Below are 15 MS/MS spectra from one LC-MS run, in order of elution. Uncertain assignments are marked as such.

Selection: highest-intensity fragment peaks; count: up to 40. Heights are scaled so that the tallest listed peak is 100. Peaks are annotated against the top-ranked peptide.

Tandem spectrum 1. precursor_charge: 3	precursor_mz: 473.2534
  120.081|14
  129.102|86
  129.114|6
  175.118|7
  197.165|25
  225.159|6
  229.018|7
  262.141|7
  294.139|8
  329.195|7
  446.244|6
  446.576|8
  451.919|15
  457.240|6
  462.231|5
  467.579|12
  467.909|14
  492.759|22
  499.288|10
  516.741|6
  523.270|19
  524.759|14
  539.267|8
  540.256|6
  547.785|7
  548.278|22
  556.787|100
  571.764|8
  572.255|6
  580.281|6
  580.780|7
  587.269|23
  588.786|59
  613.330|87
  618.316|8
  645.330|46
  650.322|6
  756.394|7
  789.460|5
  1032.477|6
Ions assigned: y1+ (175.118), y5+ (587.269), y5++ (294.139), y9++ (524.759), y10++ (588.786), y11++ (645.330), y3-CH4SO+ (329.195), y5-CH4SO+ (523.270), y5-CH4SO++ (262.141), y9-CH4SO++ (492.759), y10-CH4SO++ (556.787), y11-CH4SO++ (613.330), b2-NH3+ (225.159), precursor-CH4SO+++ (451.919), precursor-NH3+++ (467.579), imm. F (120.081), imm. R (129.114)
Putative peptide: KIQASFRGHM[Oxidation]AR (0.90)
Mods: oxidation on M10 | Formula: C60H100N22O16S | Calculated mass: 1416.7408 Da | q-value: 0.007

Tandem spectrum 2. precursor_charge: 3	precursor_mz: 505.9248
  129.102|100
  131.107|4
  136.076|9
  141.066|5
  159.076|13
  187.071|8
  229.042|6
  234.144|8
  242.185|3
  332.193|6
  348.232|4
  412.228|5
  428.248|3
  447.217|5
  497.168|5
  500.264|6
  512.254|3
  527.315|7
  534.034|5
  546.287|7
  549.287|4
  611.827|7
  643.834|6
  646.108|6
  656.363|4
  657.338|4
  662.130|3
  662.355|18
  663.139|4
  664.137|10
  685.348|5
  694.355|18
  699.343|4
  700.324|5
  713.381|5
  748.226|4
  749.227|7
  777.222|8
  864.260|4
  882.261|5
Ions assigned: y3+ (332.193), y4+ (447.217), y5+ (546.287), b4+ (428.248), b5+ (527.315), b6+ (656.363), b7+ (713.381)
Putative peptide: KVAEVEGEQVDNKA (0.90)
Mods: none | Formula: C63H106N18O25 | Calculated mass: 1514.7577 Da | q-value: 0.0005

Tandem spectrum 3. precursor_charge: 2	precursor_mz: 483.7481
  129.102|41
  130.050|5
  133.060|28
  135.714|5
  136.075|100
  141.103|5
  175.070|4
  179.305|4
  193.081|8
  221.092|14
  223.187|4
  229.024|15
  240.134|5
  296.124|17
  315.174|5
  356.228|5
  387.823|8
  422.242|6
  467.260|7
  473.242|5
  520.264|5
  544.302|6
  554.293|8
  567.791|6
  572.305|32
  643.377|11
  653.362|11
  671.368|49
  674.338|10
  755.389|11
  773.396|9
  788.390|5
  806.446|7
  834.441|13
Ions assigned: y2+ (133.060), y3+ (296.124), b5+ (473.242), b6+ (572.305), b7+ (671.368), b8+ (834.441), b2-H2O+ (240.134), b6-H2O+ (554.293), b7-H2O+ (653.362), a7+ (643.377), a8+ (806.446), internal-YG (221.092), imm. Y (136.075)
Putative peptide: KEGGTVVYGG (0.90)
Mods: none | Formula: C42H67N11O15 | Calculated mass: 965.4818 Da | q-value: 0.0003

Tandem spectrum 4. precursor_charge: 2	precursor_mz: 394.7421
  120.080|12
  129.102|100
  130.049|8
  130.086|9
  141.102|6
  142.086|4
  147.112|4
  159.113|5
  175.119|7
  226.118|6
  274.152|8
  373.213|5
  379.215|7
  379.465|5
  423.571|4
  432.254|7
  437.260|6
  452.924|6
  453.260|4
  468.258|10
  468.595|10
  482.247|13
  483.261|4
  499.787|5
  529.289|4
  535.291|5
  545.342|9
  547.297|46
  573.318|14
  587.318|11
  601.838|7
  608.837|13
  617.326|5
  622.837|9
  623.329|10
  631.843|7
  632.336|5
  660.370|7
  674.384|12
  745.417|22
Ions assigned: y5+ (547.297), y5++ (274.152), y6+ (660.370), y3-H2O+ (226.118), imm. F (120.080)
Putative peptide: KIFRGAP (0.25)

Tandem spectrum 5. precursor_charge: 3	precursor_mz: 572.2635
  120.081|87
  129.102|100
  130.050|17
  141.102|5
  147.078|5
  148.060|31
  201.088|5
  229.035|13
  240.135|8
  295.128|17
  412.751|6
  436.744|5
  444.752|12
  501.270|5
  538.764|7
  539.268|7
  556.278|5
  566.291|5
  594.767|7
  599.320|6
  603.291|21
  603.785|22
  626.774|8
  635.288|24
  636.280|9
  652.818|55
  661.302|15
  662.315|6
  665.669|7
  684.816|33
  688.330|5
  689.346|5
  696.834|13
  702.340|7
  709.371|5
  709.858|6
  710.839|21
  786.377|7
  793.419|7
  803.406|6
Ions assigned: y1+ (148.060), y2+ (295.128), b10++ (603.785), b11++ (661.302), b12++ (710.839), y1-H2O+ (130.050), b2-H2O+ (240.135), internal-EKDK (501.270), imm. F (120.081)
Putative peptide: KEFEKDKADDDVFE (0.90)
Mods: none | Formula: C75H111N17O29 | Calculated mass: 1713.7734 Da | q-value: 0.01

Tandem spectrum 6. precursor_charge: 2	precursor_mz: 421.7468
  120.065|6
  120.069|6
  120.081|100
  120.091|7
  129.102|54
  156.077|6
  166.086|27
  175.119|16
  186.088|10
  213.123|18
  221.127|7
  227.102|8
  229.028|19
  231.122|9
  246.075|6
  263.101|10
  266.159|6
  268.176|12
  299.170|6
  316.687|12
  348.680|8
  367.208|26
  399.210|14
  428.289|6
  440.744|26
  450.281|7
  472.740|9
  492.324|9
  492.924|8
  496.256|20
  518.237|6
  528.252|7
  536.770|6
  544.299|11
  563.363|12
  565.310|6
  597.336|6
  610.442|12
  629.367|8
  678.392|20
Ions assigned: y1+ (166.086), b2+ (266.159), b4+ (492.324), b5+ (563.363), y2-NH3+ (263.101), internal-LAN (299.170), imm. F (120.081)
Putative peptide: KHILANF (0.80)

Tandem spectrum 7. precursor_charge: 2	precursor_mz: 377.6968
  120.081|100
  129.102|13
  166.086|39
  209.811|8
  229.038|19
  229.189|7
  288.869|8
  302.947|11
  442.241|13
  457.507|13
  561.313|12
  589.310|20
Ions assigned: y1+ (166.086), b6+ (442.241), b7+ (589.310), a7+ (561.313), imm. F (120.081)
Putative peptide: KGGAAGFF (0.90)
Mods: none | Formula: C36H51N9O9 | Calculated mass: 753.3810 Da | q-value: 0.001

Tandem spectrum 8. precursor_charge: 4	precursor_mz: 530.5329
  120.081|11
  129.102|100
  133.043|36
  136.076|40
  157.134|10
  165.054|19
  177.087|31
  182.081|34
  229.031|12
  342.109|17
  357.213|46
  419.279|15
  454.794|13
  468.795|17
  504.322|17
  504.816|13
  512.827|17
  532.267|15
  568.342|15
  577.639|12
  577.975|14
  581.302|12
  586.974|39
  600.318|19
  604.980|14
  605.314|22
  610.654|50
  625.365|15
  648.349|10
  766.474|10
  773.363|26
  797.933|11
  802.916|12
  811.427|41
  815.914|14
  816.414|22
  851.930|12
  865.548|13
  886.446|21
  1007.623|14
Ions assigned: y2+ (177.087), b7+ (773.363), b8+ (886.446), b11++ (600.318), b15++ (811.427), b16+++ (586.974), b17+++ (610.654), b18+++ (648.349), y16-NH3++ (851.930), b15-NH3++ (802.916)
Putative peptide: KALSEEDLKNAVSVHHALAS (0.90)
Mods: none | Formula: C91H151N27O31 | Calculated mass: 2118.1069 Da | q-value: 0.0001
Probably mixed in: KLDPKIAVAAQNC[Carbamidomethyl]Y (3+, m/z 530.95): y1+ (182.081), y2+ (342.109), b3+ (357.213), b7+ (766.474), b8+ (865.548), b10+ (1007.623)

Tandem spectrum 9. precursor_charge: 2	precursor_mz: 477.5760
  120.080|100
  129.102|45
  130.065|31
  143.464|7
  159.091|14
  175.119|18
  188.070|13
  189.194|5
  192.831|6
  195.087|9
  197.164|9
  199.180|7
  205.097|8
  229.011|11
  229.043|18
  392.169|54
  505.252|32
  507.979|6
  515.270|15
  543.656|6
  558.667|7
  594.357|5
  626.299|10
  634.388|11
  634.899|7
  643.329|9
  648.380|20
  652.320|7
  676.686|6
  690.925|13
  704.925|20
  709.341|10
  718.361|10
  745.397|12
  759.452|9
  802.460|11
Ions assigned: none made
Putative peptide: no confident match

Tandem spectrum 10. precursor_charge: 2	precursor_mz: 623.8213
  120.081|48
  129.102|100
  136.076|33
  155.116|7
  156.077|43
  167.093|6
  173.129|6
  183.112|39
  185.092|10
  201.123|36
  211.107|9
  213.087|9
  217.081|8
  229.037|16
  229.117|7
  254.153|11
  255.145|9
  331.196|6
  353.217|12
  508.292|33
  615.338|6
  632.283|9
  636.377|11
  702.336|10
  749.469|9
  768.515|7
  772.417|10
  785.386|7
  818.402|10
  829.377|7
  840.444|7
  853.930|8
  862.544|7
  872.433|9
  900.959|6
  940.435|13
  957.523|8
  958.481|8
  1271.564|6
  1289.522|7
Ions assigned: none made
Putative peptide: unassigned

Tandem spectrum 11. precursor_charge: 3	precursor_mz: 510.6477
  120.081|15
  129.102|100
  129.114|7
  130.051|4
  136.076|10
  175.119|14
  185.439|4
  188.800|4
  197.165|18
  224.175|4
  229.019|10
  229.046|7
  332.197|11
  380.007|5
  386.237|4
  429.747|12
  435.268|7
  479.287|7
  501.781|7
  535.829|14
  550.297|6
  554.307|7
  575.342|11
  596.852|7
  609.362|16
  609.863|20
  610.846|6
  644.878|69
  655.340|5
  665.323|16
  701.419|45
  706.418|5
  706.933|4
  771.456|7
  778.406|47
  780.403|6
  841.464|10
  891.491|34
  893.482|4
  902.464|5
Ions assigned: y1+ (175.119), y4+ (575.342), y6+ (771.456), y6++ (386.237), y7++ (429.747), y8++ (479.287), y9++ (535.829), y10++ (609.362), y11++ (644.878), y12++ (701.419), y7-NH3+ (841.464), b2-H2O+ (224.175), internal-LAF (332.197), imm. F (120.081), imm. R (129.114), y10++ isotope (609.863)
Putative peptide: KLAFLVSPVPFRR (0.99)
Mods: none | Formula: C74H120N20O15 | Calculated mass: 1528.9242 Da | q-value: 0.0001

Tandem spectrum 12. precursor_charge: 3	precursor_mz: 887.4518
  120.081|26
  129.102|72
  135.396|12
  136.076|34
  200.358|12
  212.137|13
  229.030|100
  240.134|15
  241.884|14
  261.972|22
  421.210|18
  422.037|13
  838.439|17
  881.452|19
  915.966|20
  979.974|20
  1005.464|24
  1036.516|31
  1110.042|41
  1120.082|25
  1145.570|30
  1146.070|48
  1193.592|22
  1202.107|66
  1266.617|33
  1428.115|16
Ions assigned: y9+ (1005.464), y18++ (979.974), y19++ (1036.516), y20++ (1110.042), y21++ (1145.570), y22++ (1202.107), y23++ (1266.617), y22-NH3++ (1193.592), b2-H2O+ (240.134), precursor-H2O+++ (881.452), imm. F (120.081), y21++ isotope (1146.070)
Putative peptide: KELAFLEAARQQAAQPLGERDGDF (0.90)
Mods: none | Formula: C116H182N34O38 | Calculated mass: 2659.3354 Da | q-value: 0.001

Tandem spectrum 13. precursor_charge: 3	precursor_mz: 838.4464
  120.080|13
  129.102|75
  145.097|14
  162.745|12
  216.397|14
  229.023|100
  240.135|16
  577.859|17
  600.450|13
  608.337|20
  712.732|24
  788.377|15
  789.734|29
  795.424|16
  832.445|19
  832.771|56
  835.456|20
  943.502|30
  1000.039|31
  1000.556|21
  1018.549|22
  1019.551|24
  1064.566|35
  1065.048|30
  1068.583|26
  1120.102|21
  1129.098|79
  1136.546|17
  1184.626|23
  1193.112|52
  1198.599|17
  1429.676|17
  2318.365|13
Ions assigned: y10++ (577.859), y14++ (835.456), y16++ (943.502), y17++ (1000.039), y18++ (1064.566), y19++ (1129.098), y20++ (1193.112), y19-H2O++ (1120.102), y20-NH3++ (1184.626), b2-NH3+ (240.135), b2-H2O++ (120.080), precursor-H2O+++ (832.445), precursor-NH3+++ (832.771)
Putative peptide: KQEELTDEEKEIINRVIARAE (0.90)
Mods: none | Formula: C106H181N31O39 | Calculated mass: 2512.3133 Da | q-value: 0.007

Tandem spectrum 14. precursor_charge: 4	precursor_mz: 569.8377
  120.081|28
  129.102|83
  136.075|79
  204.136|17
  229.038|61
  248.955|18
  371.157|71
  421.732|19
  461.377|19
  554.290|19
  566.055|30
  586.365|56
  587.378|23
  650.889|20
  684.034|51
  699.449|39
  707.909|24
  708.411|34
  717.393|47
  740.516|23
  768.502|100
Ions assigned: y5+ (586.365), y6+ (699.449), b2++ (129.102), b11++ (650.889), b12++ (707.909), imm. F (120.081), imm. Y (136.075), b12++ isotope (708.411)
Putative peptide: KKDVRFIVLSNNYLQIRGI (0.90)
Mods: none | Formula: C104H174N30O27 | Calculated mass: 2275.3165 Da | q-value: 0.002

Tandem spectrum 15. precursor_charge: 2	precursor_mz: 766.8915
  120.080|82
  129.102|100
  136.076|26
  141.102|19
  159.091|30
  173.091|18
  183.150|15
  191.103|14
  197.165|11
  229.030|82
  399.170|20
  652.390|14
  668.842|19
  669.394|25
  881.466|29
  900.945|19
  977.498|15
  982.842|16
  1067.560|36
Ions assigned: y2+ (191.103), b6+ (669.394), b8+ (881.466), b9+ (1067.560), y2-H2O+ (173.091), imm. F (120.080), imm. W (159.091)
Putative peptide: KLANELPDWFQTA (0.90)
Mods: none | Formula: C71H105N17O21 | Calculated mass: 1531.7671 Da | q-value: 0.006

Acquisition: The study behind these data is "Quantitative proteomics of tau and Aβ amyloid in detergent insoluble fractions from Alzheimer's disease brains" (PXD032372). Sample species: Homo sapiens. Recorded for this sample: material: frontal cortex; clinical group: Alzheimer's disease. The proteins underwent Lys-N digestion. Recorded with HCD fragmentation (instrument: Orbitrap Eclipse).